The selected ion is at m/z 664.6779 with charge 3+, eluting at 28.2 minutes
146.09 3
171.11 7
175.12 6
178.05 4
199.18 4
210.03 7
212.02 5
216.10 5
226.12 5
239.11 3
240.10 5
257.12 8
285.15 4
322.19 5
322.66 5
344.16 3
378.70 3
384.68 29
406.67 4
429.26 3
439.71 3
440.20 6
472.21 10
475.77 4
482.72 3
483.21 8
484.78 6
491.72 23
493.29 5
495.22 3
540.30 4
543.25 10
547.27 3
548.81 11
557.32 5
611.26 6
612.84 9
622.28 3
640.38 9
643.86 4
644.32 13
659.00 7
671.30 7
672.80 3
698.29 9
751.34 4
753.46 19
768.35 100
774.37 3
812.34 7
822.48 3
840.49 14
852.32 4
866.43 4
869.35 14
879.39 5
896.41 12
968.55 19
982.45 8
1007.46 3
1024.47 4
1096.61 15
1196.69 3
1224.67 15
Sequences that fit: {"ILRQELSQQQPQAGHCR": "99%"}
Formula: C82H138N30O26S | Error: -0.0 ppm | Cleavages seen: 10 of 16 | Protein match: E3 ubiquitin-protein ligase SMURF2 (SMURF2, Q9HAU4) | Organism: Homo sapiens | Order not shown by the fragments: I1-E5, G14-C16
What each peak is: 175.12 [y1]; 199.18 [a2]; 216.10 [internal SQ]; 226.12 [internal QP]; 257.12 [internal QQ]; 344.16 [internal SQQ]; 384.68 [y7^2+]; 440.20 [y8-17^2+]; 472.21 [y4]; 475.77 [b8-18^2+]; 484.78 [b8^2+]; 540.30 [b9-17^2+]; 543.25 [y5]; 548.81 [b9^2+]; 612.84 [b10^2+]; 640.38 [b5]; 659.00 [parent-17^3+]; 671.30 [y6]; 751.34 [y7-17]; 753.46 [b6]; 768.35 [y7]; 822.48 [b7-18]; 840.49 [b7]; 879.39 [y8-17]; 896.41 [y8]; 968.55 [b8]; 1007.46 [y9-17]; 1024.47 [y9]; 1096.61 [b9]; 1224.67 [b10]

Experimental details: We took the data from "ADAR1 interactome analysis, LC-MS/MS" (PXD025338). The sample derives from Homo sapiens. The sample: strain: HEK-293T; material: cells. Protease: trypsin. Measured on Q Exactive (HCD).